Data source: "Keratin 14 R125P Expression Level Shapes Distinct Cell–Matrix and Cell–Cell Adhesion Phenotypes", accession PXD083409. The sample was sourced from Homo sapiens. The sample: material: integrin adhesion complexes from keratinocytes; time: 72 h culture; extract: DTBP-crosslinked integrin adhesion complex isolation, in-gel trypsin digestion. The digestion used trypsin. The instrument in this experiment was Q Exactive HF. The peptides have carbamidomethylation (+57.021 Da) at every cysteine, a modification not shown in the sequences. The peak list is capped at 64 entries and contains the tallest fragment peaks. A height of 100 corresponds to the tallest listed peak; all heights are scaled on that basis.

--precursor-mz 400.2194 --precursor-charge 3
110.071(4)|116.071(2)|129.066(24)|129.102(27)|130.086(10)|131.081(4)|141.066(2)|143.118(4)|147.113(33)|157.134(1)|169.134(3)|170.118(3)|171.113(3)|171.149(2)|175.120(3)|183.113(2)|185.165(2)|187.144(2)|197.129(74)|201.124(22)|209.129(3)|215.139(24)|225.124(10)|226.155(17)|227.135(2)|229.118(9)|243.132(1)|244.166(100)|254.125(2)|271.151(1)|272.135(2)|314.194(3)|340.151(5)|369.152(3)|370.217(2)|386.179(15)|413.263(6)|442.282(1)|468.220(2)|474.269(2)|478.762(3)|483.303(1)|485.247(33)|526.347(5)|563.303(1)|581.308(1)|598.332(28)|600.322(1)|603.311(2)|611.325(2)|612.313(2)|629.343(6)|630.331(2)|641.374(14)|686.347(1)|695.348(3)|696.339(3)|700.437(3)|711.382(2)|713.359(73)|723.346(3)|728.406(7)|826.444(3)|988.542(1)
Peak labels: y1 (147.11) | y2 (244.17) | y5 (629.34) | y6 (728.41) | y8 2+ (478.76) | b2 (243.13) | y1-H2O (129.10) | y1-NH3 (130.09) | y2-H2O (226.16) | y5-H2O (611.33) | y5-NH3 (612.31) | y6-NH3 (711.38) | b2-H2O (225.12) | b3-H2O (340.15) | a2 (215.14) | VNR internal (370.22) | NRD internal (386.18) | LVNR internal (483.30) | VNRD internal (485.25)
Candidates:
1. EIDLVNRDPK | 99%
Modifications: none; Monoisotopic mass: 1197.6354 Da; Precursor error: +0.8 ppm; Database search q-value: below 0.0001; Observed mass: 1197.636 Da; Order not fixed by the main ion series: E1-I2, D3-L4, N6-D8